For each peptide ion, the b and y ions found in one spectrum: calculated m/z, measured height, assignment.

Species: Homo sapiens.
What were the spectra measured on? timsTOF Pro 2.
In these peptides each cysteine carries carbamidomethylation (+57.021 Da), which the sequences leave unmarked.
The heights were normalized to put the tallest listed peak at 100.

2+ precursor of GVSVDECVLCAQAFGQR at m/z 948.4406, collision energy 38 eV
360.199	66	y3
507.267	50	y4
578.305	18	y5
587.267	51	b6
706.363	69	y6
747.298	34	b7
777.400	63	y7
846.366	43	b8
937.431	100	y8
959.450	47	b9
1050.515	18	y9
1119.481	41	b10
1149.583	48	y10
1190.518	25	b11
1309.614	63	y11
1318.577	61	b12
1389.614	27	b13
1438.657	36	y12
1536.682	61	b14
1553.683	33	y13
1652.752	29	y14

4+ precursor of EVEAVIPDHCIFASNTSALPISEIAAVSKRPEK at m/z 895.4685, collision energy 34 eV
358.161	43	b3
528.266	84	b5
632.306	63	b11^2+
641.350	49	b6
657.404	31	y5
705.840	43	b12^2+
744.436	43	y6
762.941	56	y14^2+
784.874	73	b14^2+
819.483	44	y15^2+
841.896	60	b15^2+
855.001	70	y16^2+
892.420	74	b16^2+
898.517	42	y17^2+
935.936	43	b17^2+
949.041	100	y18^2+
971.454	56	b18^2+
1006.063	62	y19^2+
1049.579	24	y20^2+
1076.523	27	b20^2+
1085.097	34	y21^2+
1098.663	22	y10
1158.632	30	y22^2+
1524.874	30	y14

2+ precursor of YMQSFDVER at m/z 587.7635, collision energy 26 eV
295.111	83	b2
304.162	88	y2
403.230	86	y3
423.170	59	b3
510.202	57	b4
518.257	67	y4
665.325	89	y5
752.357	100	y6
772.297	65	b6
880.416	74	y7
1011.456	87	y8

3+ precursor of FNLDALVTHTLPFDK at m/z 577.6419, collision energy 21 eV
262.119	84	b2
375.203	39	b3
479.753	69	y8^2+
490.230	65	b4
506.267	26	b9^2+
621.348	100	y11^2+
678.862	89	y12^2+
720.393	4	y6
735.393	29	b13^2+
735.404	74	y13^2+
792.425	71	y14^2+
792.906	68	b14^2+
958.499	94	y8

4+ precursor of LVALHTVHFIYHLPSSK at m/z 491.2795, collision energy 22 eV
234.145	41	y2
266.160	100	y5^2+
284.197	59	b3
334.690	86	y6^2+
416.222	94	y7^2+
418.230	44	y4
472.764	44	y8^2+
509.795	40	b9^2+
531.314	38	y5
546.298	72	y9^2+
566.337	63	b10^2+
614.827	44	y10^2+
635.388	49	b6
647.869	70	b11^2+
664.362	28	y11^2+
668.373	42	y6
714.885	77	y12^2+
716.398	41	b12^2+
772.940	51	b13^2+
783.415	50	y13^2+
831.436	51	y7
839.957	73	y14^2+
864.983	44	b15^2+
875.475	18	y15^2+
944.520	43	y8
1091.588	19	y9
1294.731	19	b11

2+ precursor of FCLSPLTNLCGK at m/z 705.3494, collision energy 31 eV
308.106	67	b2
364.165	38	y3
421.190	52	b3
508.222	100	b4
591.292	52	y5
692.340	34	y6
805.424	9	y7
902.476	100	y8
989.508	75	y9
1046.534	44	b9
1102.593	75	y10